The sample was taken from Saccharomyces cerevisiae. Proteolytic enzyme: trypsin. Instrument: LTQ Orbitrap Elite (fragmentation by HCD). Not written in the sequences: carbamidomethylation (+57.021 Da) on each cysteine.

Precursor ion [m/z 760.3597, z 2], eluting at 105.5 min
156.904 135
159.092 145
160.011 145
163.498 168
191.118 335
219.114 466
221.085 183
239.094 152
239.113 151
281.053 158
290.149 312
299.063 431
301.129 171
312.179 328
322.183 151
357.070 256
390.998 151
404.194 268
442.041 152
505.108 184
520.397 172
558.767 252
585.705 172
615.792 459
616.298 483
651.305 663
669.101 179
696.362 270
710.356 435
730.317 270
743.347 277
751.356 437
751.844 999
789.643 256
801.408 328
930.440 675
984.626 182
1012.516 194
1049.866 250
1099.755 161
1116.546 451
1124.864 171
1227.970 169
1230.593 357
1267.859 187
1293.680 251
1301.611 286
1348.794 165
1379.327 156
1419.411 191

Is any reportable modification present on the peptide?
Yes. To report: succinylation on K9.

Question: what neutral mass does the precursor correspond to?
Mass (neutral) 1518.705 Da, computed as (m/z − 1.00728) × 2.

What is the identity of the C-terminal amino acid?
R (arginine).

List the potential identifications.
AFANWENFK(succ)HR (98%)

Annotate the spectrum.
312.179: y2, 801.408: y5, 930.440: y6, 558.767: y7^2+, 615.792: y8^2+, 1301.611: y9, 651.305: y9^2+, 219.114: b2, 290.149: b3, 404.194: b4, 191.118: a2, 751.356: precursor-H2O^2+, 751.844: precursor-NH3^2+, 301.129: internal NW, 159.092: immonium W, 616.298: y8^2+ M+1

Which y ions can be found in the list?
y2, y5, y6, y7, y8 and y9.

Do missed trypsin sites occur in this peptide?
None were missed.